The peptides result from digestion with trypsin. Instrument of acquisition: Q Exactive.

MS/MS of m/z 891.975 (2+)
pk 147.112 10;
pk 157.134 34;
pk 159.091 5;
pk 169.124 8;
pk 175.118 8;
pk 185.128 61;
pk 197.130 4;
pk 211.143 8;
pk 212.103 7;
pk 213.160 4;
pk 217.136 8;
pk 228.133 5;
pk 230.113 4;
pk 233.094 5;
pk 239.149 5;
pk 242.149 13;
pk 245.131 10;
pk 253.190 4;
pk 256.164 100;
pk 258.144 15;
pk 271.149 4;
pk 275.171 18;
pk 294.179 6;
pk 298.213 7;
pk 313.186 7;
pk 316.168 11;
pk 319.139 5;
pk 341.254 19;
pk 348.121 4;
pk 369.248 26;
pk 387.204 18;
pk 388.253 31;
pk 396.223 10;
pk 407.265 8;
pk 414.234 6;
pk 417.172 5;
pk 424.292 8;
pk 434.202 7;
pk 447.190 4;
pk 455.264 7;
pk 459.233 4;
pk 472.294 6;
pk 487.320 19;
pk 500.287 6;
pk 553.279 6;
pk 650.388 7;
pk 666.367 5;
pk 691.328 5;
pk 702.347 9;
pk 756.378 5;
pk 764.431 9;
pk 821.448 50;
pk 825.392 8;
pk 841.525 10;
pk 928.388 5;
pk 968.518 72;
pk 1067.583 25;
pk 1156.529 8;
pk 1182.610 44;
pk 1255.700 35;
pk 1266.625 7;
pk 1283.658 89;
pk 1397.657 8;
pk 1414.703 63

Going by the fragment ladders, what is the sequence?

Charge 2+ and m/z 891.975 put the neutral mass of the precursor at 1781.935 Da.

y ladder, starting at 19.018 for water plus a proton, read from the C-terminus:
y1 147.112: +128.094 = K
y2 275.171: +128.059 = Q
y3 388.253: +113.082 = L/I
y4 487.320: +99.067 = V
y5 650.388: +163.068 = Y
y6 764.431: +114.043 = N
y7 821.448: +57.017 = G
y8 968.518: +147.070 = F
y9 1067.583: +99.065 = V
y10 1182.610: +115.027 = D
y11 1283.658: +101.048 = T
y12 1414.703: +131.045 = M
Going from the last y ion to the whole peptide (MH+): 368.24 = residues not identified by this step

b ions, from the N-terminus, starting at a proton (1.007):
b2 185.128: +184.121 = possibly A + L/I
b3 256.164: +71.036 = A
b4 369.248: +113.084 = L/I
b5 500.287: +131.039 = M

Result: [184.121 Da]ALMTDVFGNYVLQK, incomplete where a mass is shown. Mass does not tell L from I, so L stands for either.

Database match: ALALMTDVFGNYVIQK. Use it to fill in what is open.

The gap of 184.121 is AL, calculated 184.121.
The peptide's calculated mass is 1781.939 Da.

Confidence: almost certain, 99%
Peak identities: 147.112 y1 +K | 275.171 y2 +Q | 388.253 y3 +I | 487.320 y4 +V | 650.388 y5 +Y | 764.431 y6 +N | 821.448 y7 +G | 968.518 y8 +F | 1067.583 y9 +V | 1182.610 y10 +D | 1283.658 y11 +T | 1414.703 y12 +M | 185.128 b2 +AL | 256.164 b3 +A | 369.248 b4 +L | 500.287 b5 +M | 258.144 y2-NH3 | 1266.625 y11-NH3 | 157.134 a2 | 341.254 a4 | 472.294 a5 | 213.160 VI internal | 217.136 LM-CO internal | 233.094 MT internal | 242.149 IQ internal | 245.131 LM internal | 298.213 LAL internal | 316.168 ALM internal | 319.139 FGN internal | 348.121 MTD internal | 434.202 GNYV internal | 447.190 MTDV internal
Likely co-fragmented peptide: AIQTIDADIAQQLLLR/2 at m/z 891.51, with 175.118 y1 | 313.186 b3 | 414.234 b4 | 841.525 y7 | 1255.700 y11